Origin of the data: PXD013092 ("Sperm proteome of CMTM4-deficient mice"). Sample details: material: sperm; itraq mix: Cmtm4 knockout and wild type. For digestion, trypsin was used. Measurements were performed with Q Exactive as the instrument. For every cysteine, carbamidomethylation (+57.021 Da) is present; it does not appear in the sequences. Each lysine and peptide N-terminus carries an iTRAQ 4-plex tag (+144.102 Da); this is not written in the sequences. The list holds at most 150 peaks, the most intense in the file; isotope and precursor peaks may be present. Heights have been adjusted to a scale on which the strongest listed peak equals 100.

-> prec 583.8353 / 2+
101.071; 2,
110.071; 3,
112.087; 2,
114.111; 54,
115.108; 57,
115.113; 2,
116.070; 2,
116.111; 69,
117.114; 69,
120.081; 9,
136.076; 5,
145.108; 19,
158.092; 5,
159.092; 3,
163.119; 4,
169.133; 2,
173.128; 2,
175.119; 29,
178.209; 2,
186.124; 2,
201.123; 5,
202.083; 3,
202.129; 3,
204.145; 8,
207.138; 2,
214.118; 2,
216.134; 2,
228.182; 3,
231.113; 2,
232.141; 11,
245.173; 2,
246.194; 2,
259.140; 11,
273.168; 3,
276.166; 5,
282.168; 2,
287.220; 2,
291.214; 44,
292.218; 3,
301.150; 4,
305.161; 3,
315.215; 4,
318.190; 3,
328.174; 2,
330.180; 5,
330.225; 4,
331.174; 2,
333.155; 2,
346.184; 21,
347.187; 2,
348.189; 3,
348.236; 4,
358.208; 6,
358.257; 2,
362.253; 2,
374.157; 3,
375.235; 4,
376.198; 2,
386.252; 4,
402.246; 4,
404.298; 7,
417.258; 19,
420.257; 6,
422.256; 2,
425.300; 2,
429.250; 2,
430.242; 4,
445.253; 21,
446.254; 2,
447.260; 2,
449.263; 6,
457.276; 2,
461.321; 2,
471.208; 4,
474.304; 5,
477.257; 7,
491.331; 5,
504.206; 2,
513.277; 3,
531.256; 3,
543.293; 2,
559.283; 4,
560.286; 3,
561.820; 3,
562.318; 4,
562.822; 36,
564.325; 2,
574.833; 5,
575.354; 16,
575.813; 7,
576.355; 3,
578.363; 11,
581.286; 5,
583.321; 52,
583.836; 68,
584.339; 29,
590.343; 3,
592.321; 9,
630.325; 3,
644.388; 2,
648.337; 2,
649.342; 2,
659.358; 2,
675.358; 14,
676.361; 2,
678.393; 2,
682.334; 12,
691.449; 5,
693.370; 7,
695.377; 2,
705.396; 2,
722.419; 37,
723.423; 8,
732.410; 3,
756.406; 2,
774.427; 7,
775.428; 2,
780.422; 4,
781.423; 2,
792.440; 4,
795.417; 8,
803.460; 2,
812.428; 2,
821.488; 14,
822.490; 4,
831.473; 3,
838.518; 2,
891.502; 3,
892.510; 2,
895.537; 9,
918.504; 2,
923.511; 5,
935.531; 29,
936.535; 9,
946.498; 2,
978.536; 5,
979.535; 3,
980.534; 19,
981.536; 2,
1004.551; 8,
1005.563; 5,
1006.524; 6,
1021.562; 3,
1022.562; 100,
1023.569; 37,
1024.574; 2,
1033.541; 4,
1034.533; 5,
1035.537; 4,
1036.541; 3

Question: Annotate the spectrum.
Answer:
112.087 imm(R-NH3)
114.111 reporter
115.108 reporter
115.113 reporter
116.111 reporter
117.114 reporter
120.081 imm(F)
145.108 tag ion
158.092 y1-NH3+
175.119 y1+
204.145 a1+
232.141 b1+
259.140 y2-NH3+
276.166 y2+
318.190 a2+
328.174 b2-H2O+
330.180 internal-VFT-H2O
346.184 b2+
347.187 b2+ M+1
348.189 internal-VFT
358.208 y3-NH3+
375.235 y3+
402.246 y7-H2O++
417.258 a3+
445.253 b3+
446.254 b3+ M+1
447.260 internal-VFTV
457.276 y4-NH3+
474.304 y4+
564.325 a4+
574.833 parent-H2O++
575.354 y5+
576.355 y5+ M+1
583.836 parent++
584.339 parent++ M+1
592.321 b4+
675.358 b5-H2O+
676.361 b5-H2O+ M+1
693.370 b5+
705.396 y6-NH3+
722.419 y6+
723.423 y6+ M+1
774.427 b6-H2O+
775.428 b6-H2O+ M+1
792.440 b6+
821.488 y7+
822.490 y7+ M+1
891.502 b7+
892.510 b7+ M+1
918.504 y8-NH3+
935.531 y8+
936.535 y8+ M+1

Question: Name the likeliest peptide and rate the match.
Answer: SNVFTVVTR - high, 99%

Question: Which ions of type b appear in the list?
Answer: b1, b2, b3, b4, b5, b6 and b7.